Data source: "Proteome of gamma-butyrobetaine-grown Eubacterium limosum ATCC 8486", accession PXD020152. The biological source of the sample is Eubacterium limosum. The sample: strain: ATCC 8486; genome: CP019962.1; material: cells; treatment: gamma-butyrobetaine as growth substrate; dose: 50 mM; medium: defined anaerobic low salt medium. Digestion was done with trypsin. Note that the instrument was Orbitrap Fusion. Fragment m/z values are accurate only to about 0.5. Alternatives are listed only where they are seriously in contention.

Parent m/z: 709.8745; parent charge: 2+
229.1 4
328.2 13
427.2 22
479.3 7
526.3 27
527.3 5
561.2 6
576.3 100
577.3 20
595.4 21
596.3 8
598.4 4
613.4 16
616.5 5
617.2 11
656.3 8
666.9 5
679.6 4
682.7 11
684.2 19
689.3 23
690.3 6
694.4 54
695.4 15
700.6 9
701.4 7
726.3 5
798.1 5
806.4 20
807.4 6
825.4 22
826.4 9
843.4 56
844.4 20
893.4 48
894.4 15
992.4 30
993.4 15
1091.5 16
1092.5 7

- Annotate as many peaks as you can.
  229.1 (b2) | 328.2 (b3) | 427.2 (b4) | 479.3 (y4) | 526.3 (b5) | 527.3 (b5 M+1) | 576.3 (y5) | 577.3 (y5 M+1) | 595.4 (b6-H2O) | 596.3 (b6-H2O M+1) | 613.4 (b6) | 689.3 (y6-H2O) | 694.4 (b7-H2O) | 695.4 (b7-H2O M+1) | 806.4 (y7) | 807.4 (y7 M+1) | 825.4 (b8-H2O) | 826.4 (b8-H2O M+1) | 843.4 (b8) | 844.4 (b8 M+1) | 893.4 (y8) | 894.4 (y8 M+1) | 992.4 (y9) | 993.4 (y9 M+1) | 1091.5 (y10) | 1092.5 (y10 M+1)

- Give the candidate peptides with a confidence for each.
  * DLVVVSVMPC(cam)TAK: very strong, 99%

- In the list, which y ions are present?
  y4, y5, y7, y8, y9 and y10.

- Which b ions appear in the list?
  b2, b3, b4, b5, b6 and b8.